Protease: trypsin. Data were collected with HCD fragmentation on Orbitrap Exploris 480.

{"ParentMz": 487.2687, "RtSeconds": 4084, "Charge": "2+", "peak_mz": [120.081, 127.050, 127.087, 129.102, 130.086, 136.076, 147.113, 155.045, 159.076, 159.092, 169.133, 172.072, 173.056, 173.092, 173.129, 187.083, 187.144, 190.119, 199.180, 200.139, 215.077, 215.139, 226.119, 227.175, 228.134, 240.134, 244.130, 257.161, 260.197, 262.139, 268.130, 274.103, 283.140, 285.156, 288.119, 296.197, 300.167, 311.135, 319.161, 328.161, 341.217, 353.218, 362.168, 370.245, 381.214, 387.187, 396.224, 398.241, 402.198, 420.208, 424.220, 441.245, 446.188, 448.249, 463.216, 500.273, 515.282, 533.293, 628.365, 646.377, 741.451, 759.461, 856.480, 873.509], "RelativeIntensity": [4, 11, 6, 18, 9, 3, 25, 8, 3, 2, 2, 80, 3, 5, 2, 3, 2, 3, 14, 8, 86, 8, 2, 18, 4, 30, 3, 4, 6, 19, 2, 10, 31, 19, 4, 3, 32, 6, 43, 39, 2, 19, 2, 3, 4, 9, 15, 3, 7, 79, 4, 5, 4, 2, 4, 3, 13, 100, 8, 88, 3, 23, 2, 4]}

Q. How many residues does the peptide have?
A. 9 residues.

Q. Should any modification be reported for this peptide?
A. Yes. The peptide carries the following: carbamylation on the N-terminus.

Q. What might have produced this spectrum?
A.
1. (carb)-GNLLLTGDK (highly likely)

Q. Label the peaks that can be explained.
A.
m/z 129.102: y1-H2O
m/z 130.086: y1-NH3
m/z 147.113: y1
m/z 159.076: internal TG
m/z 173.056: internal GD
m/z 187.083: a2
m/z 187.144: internal LT-CO
m/z 199.180: internal LL-CO
m/z 200.139: internal NL-CO
m/z 215.077: b2
m/z 215.139: internal LT
m/z 227.175: internal LL
m/z 228.134: internal NL
m/z 244.130: y2-H2O
m/z 262.139: y2
m/z 274.103: internal TGD
m/z 300.167: a3
m/z 311.135: b3-NH3
m/z 319.161: y3
m/z 328.161: b3
m/z 341.217: internal NLL
m/z 387.187: internal LTGD
m/z 402.198: y4-H2O
m/z 420.208: y4
m/z 424.220: b4-NH3
m/z 441.245: b4
m/z 515.282: y5-H2O
m/z 533.293: y5
m/z 628.365: y6-H2O
m/z 646.377: y6
m/z 741.451: y7-H2O
m/z 759.461: y7
m/z 856.480: y8-NH3
m/z 873.509: y8

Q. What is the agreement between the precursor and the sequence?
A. Calculation gives m/z 487.2693, hence an error of -1.2 ppm.

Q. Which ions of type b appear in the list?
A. b2, b3 and b4.

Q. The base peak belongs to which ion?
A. Peak m/z 533.293 -> y5: the last 5 residues (LTGDK), charge 1+.